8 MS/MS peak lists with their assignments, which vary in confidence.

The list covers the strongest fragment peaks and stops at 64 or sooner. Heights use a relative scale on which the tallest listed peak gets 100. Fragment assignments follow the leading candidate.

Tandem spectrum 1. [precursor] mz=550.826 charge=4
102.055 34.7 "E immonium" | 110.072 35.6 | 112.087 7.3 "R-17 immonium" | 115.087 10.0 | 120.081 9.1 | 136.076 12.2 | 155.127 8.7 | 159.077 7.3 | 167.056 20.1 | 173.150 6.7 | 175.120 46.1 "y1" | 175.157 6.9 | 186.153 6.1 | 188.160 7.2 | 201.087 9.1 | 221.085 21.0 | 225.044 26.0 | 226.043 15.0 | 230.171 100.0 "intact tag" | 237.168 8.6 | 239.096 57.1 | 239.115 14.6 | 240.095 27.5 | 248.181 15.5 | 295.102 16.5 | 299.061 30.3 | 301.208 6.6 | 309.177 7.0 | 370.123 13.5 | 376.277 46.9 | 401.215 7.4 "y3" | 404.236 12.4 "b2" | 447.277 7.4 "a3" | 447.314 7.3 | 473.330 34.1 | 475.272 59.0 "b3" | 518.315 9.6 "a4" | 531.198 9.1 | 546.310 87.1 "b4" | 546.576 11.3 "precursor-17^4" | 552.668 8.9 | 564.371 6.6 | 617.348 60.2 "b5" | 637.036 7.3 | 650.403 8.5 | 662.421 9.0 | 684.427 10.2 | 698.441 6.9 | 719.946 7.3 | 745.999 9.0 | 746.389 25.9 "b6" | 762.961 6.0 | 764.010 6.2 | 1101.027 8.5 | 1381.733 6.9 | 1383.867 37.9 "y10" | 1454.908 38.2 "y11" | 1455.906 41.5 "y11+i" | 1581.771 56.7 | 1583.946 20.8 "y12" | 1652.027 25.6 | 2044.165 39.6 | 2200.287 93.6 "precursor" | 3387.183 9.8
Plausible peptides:
  [TMT6plex]-SSAAAEASAVLK[TMT6plex]VRPER (prob. 0.99)
Calculated mass: 2199.2741 Da
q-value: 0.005

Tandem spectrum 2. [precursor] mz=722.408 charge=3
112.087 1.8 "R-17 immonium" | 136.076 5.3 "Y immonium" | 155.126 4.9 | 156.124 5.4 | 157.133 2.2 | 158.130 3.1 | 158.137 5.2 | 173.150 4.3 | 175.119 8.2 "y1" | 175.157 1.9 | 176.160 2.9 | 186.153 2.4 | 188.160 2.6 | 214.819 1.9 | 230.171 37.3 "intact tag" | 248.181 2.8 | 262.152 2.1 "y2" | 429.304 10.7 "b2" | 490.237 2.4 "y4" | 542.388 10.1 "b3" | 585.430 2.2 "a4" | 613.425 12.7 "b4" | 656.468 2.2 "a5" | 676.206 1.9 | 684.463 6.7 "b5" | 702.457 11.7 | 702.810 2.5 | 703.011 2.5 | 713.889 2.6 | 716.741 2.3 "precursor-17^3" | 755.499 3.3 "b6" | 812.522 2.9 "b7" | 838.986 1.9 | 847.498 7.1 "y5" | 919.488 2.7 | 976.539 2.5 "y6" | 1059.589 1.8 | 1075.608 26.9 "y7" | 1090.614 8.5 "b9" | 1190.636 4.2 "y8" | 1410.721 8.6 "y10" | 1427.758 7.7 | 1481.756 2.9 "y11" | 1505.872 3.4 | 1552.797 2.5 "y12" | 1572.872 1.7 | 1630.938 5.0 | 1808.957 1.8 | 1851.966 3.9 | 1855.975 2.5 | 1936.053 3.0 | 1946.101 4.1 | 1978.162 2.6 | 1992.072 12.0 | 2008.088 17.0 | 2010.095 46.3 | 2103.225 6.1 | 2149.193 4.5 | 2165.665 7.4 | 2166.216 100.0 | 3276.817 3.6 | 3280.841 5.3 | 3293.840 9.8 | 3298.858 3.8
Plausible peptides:
  K[TMT6plex]ALAAAGYDVEK[TMT6plex]NNSR (prob. 0.95)
Calculated mass: 2164.2006 Da
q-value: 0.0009

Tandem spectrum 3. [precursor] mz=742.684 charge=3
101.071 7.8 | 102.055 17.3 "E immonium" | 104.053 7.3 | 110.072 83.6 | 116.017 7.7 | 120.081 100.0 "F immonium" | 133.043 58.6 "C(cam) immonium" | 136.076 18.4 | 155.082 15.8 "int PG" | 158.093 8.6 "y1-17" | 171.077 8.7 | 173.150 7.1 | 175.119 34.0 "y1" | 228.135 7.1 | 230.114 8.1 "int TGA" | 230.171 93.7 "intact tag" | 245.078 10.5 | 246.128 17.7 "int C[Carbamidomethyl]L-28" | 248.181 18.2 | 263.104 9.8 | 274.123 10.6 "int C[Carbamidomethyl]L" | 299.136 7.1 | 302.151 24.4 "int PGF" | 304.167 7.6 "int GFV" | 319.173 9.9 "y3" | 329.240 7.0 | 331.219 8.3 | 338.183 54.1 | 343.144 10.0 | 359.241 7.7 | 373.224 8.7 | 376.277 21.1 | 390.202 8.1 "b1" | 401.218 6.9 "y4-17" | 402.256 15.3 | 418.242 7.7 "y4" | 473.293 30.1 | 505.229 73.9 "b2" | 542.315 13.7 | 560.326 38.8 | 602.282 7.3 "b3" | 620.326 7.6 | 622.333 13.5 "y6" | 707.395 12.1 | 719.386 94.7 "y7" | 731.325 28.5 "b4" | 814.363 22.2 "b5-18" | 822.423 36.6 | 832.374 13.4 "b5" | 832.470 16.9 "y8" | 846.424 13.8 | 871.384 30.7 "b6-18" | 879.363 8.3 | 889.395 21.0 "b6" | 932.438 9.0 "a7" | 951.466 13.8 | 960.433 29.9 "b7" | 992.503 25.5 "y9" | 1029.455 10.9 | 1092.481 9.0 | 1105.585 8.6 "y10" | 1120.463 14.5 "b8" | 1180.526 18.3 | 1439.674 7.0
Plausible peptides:
  [TMT6plex]-C[Carbamidomethyl]DPETGAC[Carbamidomethyl]LC[Carbamidomethyl]LPGFVGSR isolated at M+1 (prob. 0.99)
Calculated mass: 2224.0278 Da
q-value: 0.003

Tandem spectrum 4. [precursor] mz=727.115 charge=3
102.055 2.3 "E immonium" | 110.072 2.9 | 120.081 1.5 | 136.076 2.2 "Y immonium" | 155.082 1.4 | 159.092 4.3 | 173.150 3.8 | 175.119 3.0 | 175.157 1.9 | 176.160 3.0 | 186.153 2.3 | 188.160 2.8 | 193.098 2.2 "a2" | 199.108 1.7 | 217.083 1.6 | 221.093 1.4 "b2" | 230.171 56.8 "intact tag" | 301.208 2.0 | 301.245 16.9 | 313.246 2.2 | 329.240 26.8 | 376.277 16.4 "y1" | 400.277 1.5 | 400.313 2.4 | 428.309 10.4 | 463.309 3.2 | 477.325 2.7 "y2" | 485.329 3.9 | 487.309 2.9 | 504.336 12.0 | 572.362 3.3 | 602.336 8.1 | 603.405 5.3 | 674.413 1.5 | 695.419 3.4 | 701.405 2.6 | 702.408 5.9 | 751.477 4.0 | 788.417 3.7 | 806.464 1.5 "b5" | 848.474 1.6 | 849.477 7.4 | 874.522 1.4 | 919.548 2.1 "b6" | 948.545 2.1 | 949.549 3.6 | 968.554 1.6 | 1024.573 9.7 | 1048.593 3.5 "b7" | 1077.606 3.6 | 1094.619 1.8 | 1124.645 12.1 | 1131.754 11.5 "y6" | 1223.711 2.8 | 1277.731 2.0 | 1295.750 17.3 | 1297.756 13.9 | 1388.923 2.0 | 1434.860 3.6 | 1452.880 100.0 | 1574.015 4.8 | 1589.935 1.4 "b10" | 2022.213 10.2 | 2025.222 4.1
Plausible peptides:
  GYLDK[TMT6plex]LEPSK[TMT6plex]ITK[TMT6plex] (prob. 0.90)
Calculated mass: 2178.3232 Da
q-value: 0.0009

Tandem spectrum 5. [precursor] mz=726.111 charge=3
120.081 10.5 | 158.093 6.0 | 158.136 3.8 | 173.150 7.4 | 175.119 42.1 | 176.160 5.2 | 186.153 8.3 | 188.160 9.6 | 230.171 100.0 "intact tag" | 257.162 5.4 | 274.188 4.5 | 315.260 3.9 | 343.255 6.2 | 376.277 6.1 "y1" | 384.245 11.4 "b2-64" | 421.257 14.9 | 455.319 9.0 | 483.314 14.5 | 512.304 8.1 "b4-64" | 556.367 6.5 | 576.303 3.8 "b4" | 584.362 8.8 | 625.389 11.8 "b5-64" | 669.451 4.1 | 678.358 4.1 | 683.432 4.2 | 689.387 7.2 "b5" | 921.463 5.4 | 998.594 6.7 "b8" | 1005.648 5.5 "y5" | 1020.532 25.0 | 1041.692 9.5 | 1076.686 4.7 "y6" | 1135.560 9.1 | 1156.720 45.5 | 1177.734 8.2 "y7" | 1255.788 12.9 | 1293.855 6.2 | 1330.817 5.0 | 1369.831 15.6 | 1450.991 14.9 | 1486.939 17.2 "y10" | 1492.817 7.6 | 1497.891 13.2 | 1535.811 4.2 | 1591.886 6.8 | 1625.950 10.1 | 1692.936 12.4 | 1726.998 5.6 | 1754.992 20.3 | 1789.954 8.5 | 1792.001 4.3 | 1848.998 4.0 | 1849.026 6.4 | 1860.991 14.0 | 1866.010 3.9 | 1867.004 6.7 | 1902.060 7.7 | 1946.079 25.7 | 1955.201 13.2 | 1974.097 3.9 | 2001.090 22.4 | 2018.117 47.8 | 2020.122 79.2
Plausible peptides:
  [TMT6plex]-M[Oxidation]AGAIPLVTAGSQK[TMT6plex]K[TMT6plex] isolated at M+1 (prob. 0.80)

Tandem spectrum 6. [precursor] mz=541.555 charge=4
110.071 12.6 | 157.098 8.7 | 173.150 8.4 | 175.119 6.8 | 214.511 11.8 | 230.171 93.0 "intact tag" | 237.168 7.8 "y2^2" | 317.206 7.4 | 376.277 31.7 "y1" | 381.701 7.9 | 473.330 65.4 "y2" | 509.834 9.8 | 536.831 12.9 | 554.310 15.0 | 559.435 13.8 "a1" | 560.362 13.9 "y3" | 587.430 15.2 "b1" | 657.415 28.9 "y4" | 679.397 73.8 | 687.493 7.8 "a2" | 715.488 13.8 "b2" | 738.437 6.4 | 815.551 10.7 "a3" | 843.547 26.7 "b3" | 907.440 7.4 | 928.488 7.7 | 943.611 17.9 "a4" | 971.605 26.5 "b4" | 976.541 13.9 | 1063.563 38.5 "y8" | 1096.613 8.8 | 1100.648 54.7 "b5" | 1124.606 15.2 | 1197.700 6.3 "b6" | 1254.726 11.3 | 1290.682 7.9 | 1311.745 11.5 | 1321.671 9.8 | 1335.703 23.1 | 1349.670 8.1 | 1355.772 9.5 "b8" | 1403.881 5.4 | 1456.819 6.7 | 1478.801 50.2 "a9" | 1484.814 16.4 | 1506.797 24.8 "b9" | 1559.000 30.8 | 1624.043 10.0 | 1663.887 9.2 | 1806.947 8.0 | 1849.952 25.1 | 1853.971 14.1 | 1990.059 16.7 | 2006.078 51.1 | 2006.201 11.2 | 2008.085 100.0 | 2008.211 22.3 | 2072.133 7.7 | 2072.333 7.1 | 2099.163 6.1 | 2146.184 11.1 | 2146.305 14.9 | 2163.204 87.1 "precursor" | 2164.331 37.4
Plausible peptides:
  [TMT6plex]-K[TMT6plex]QQQEPTGEPSPK[TMT6plex] with a sodium ion in place of a proton (+21.982 Da); the site is not settled (prob. 0.90)

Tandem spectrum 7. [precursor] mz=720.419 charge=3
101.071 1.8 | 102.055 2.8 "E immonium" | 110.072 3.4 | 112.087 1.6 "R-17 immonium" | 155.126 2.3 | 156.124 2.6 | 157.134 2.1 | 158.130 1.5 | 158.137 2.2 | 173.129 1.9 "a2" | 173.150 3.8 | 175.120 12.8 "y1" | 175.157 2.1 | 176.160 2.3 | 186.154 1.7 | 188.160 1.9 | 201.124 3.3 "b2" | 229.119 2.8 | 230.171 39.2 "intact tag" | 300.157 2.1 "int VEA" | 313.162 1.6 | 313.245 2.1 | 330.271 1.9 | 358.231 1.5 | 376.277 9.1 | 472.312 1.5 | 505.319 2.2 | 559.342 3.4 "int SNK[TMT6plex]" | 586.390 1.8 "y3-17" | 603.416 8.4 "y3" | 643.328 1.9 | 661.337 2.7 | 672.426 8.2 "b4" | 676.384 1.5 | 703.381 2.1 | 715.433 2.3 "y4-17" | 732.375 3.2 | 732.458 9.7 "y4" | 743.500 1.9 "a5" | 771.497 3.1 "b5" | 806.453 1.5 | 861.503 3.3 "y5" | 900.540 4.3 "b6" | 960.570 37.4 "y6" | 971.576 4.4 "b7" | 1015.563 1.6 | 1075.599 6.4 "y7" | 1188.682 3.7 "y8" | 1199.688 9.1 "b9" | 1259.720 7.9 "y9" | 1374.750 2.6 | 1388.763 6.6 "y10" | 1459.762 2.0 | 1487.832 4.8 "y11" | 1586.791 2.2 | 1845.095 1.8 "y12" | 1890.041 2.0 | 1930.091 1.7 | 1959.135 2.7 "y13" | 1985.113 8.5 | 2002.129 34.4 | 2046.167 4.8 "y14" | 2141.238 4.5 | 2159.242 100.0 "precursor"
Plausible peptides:
  LSNK[TMT6plex]VEAIDVEEAK[TMT6plex]R (prob. 0.99)
Calculated mass: 2158.2363 Da
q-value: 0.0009

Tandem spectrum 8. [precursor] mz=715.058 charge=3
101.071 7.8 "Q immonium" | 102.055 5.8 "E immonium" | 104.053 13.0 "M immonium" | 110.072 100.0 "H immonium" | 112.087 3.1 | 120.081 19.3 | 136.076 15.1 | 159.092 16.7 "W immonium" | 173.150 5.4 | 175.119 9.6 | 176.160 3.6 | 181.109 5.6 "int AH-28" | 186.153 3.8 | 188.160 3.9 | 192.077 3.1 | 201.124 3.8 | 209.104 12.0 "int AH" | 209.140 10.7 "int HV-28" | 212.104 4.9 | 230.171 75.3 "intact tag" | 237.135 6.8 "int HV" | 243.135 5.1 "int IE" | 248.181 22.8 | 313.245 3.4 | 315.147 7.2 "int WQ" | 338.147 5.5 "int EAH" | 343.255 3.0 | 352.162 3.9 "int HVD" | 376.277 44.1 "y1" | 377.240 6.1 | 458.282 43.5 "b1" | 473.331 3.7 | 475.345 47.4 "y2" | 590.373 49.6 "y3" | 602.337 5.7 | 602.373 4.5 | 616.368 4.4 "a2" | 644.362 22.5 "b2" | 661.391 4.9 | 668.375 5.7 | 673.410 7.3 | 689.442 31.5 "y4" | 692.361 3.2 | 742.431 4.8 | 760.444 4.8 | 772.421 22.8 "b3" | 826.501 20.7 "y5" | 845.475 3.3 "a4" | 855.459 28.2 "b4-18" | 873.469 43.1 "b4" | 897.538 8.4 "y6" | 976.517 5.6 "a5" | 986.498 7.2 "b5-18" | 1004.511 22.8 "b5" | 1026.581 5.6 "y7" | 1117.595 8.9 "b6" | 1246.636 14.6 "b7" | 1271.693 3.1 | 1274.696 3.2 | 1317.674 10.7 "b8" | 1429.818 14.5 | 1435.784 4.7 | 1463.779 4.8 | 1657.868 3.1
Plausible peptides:
  [TMT6plex]-K[Succinyl]WQTMIEAHVDVK[TMT6plex] (prob. 0.90)
Calculated mass: 2142.1549 Da
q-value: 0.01

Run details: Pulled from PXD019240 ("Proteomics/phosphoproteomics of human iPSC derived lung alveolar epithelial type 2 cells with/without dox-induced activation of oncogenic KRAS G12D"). The material is from Homo sapiens. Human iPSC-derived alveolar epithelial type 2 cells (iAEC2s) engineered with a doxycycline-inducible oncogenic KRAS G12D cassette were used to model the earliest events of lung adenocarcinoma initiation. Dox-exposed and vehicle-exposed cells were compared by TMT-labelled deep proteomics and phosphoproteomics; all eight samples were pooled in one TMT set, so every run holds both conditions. Digestion of the proteins employed trypsin. Analysis was carried out on Q Exactive HF-X. Peaks come from MaxQuant's processed lists, in which most multiply charged fragments are given as 1+.